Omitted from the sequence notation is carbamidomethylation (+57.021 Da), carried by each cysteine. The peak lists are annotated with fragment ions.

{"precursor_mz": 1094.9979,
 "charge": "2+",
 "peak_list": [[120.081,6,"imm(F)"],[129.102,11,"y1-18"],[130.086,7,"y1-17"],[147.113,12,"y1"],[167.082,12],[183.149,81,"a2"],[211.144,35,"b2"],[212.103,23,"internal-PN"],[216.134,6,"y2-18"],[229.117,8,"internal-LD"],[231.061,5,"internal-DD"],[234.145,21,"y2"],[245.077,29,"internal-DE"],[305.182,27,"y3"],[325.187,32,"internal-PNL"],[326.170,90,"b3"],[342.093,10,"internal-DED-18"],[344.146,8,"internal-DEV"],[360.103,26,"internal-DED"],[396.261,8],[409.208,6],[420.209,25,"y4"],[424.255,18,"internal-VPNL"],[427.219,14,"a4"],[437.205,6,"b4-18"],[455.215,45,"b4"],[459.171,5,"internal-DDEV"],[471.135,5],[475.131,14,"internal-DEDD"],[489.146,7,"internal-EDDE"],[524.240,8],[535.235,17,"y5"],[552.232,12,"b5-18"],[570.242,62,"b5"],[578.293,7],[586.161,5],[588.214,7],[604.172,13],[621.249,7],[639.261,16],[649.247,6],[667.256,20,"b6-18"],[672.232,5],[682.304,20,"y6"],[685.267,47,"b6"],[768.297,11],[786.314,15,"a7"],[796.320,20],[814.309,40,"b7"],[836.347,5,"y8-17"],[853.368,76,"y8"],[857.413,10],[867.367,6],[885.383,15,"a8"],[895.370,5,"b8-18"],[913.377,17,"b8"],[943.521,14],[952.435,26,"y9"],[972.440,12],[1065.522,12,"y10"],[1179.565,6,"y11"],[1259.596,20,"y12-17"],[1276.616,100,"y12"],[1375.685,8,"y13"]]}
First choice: PLDEDDEVPNLVGNFDDASK
Assignment confidence: 0.99
Modifications: none; Elemental formula: C93H141N23O38; Precursor error: +0.2 ppm; Explained intensity: 86%; Bond coverage: 17 of 19; Source protein: Transcription factor BTF3 (LOC118270365, A0A2H1W368); Residues the ladder does not order: P1-L2, G13-N14

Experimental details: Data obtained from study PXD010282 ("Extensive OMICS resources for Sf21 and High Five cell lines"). Species in the dataset: Spodoptera frugiperda and Trichoplusia ni. Sample details: strain: Sf21; material: cells; extract: tryptic peptides, high pH reversed-phase prefractionated; method: MaxQuant Andromeda peak list, HCD FTMS. The digest was prepared with trypsin. Peaks come from MaxQuant's processed lists, in which most multiply charged fragments are given as 1+.